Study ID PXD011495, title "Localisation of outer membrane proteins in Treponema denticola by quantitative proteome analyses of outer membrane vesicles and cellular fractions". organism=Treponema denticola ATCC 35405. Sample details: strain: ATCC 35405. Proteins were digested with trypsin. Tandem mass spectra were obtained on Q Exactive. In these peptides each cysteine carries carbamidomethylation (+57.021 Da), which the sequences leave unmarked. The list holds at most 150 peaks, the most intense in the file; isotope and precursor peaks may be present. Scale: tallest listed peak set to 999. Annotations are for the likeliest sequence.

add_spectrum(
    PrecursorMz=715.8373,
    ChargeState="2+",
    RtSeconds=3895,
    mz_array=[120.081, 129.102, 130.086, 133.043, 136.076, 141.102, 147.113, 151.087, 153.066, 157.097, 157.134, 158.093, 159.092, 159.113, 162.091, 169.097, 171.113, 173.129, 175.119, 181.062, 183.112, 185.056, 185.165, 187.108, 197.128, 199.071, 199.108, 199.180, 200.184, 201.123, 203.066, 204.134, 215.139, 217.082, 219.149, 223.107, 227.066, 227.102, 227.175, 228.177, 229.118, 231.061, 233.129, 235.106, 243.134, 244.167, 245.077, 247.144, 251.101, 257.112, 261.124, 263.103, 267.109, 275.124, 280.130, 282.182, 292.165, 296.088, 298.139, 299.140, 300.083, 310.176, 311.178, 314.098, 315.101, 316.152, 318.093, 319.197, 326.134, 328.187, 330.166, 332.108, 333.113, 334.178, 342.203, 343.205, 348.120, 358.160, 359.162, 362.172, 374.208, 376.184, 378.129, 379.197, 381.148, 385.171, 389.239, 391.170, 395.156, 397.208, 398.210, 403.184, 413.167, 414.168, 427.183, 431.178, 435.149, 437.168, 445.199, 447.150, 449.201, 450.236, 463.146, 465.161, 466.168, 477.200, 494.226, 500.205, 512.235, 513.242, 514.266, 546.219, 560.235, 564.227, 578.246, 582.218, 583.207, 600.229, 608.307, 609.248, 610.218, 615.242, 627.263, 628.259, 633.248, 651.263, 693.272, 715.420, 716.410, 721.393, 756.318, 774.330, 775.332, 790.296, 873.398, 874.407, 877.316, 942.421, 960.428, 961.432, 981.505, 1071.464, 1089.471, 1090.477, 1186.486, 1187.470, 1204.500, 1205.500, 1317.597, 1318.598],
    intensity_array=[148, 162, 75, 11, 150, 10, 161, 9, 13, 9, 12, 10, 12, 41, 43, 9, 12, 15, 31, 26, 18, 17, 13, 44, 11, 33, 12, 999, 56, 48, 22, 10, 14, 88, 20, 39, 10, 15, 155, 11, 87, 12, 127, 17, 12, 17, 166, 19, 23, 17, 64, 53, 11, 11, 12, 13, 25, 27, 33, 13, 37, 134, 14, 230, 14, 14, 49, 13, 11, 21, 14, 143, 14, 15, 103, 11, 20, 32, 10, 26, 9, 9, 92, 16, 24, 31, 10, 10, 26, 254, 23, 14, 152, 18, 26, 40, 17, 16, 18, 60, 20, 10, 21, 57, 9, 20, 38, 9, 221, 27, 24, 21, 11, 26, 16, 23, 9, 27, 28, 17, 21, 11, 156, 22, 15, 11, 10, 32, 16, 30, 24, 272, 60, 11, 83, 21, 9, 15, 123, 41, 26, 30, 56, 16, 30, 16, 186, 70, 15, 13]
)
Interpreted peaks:
- y1 +K, 147.113
- y2 +Y, 310.176
- y3 +S, 397.208
- y4 +D, 512.235
- y5 +D, 627.263
- y6 +F, 774.330
- y7 +V, 873.398
- y8 +S, 960.428
- y9 +E, 1089.471
- y10 +D, 1204.500
- y11 +I, 1317.597
- b2 +LI, 227.175
- b3 +D, 342.203
- y1-H2O, 129.102
- y1-NH3, 130.086
- y2-H2O, 292.165
- y3-H2O, 379.197
- y4-H2O, 494.226
- y5-H2O, 609.248
- y6-H2O, 756.318
- y8-H2O, 942.421
- y9-H2O, 1071.464
- y10-H2O, 1186.486
- y10-NH3, 1187.470
- a2, 199.180
- SV-CO internal, 159.113
- SV-H2O internal, 169.097
- DS-H2O internal, 185.056
- SV internal, 187.108
- ES-H2O internal, 199.071
- ID-CO internal, 201.123
- DS internal, 203.066
- ES internal, 217.082
- VF-CO internal, 219.149
- SY-CO internal, 223.107
- DE-H2O internal, 227.066
- ID internal, 229.118
- DD internal, 231.061
- FD-CO internal, 235.106
- DE internal, 245.077
- VF internal, 247.144
- SY internal, 251.101
- FD internal, 263.103
- ESV-H2O internal, 298.139
- DDS-H2O internal, 300.083
- DES-H2O internal, 314.098
- ESV internal, 316.152
- DDS internal, 318.093
- DES internal, 332.108
- SVF internal, 334.178
- IDE internal, 358.160
- VFD internal, 362.172
- FDD internal, 378.129
- DESV internal, 431.178
- SVFD internal, 449.201
- FDDS internal, 465.161
- VFDD internal, 477.200
- imm F, 120.081
- imm Y, 136.076
- a2 isotope, 200.184
- b2 isotope, 228.177
- ESV-H2O internal isotope, 299.140
- y2 isotope, 311.178
- DES-H2O internal isotope, 315.101
- DES internal isotope, 333.113
- b3 isotope, 343.205
- IDE internal isotope, 359.162
- y3 isotope, 398.210
- FDDS internal isotope, 466.168
- y4 isotope, 513.242
- y6 isotope, 775.332
- y7 isotope, 874.407
- y8 isotope, 961.432
- y9 isotope, 1090.477
- y10 isotope, 1205.500
- y11 isotope, 1318.598
Candidate peptides: {"LIDESVFDDSYK": "confident, 99%"}
Mods: none | Theoretical neutral mass: 1429.6613 Da | Source protein: Peptidyl-prolyl cis-trans isomerase (TDE_2287, Q73KD1) | Location: 167-178 | Organism: Treponema denticola | Neutral mass: 1429.660 Da | Residues whose order the peaks leave open: none